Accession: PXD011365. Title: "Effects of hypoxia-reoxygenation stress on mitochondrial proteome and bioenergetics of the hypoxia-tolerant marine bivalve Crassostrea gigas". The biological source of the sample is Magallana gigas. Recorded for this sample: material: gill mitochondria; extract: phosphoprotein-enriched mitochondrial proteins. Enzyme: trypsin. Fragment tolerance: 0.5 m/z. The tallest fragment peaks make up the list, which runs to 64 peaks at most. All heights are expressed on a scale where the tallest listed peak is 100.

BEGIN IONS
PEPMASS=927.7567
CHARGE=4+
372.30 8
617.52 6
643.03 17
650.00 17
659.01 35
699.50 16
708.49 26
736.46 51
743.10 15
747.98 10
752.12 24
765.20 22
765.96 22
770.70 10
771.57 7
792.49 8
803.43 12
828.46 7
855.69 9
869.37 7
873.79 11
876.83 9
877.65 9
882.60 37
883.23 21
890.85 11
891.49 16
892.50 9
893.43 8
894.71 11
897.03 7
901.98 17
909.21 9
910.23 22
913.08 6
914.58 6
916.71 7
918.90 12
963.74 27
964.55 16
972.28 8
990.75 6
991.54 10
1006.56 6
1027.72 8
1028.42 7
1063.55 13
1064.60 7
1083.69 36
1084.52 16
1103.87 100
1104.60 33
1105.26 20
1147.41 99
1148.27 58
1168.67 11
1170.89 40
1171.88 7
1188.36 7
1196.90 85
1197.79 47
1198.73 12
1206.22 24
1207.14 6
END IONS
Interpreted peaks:
mz,ion
659.01,b14++
708.49,b15++
736.46,y21+++
752.12,b16++
765.20,y22+++
770.70,y15++
792.49,b8+
855.69,b18-H2O++
882.60,y26+++
891.49,b9+
892.50,b9+ M+1
913.08,b19-H2O++
1006.56,b10+
1063.55,b11+
1064.60,b11+ M+1
1103.87,y21++
1104.60,b23-H2O++
1147.41,y22++
1168.67,y11+
1196.90,y23++
ID: KAPPPATEVN[Deamidated]GPGVVSPQDINVGINSPVRPLPPPPAK
Reliability: 85%
Modifications: deamidation on N10
Calculated monoisotopic mass: 3707.0046 Da
Precursor error: -1.9 ppm
Explained intensity: 48%
Protein's organism: Magallana gigas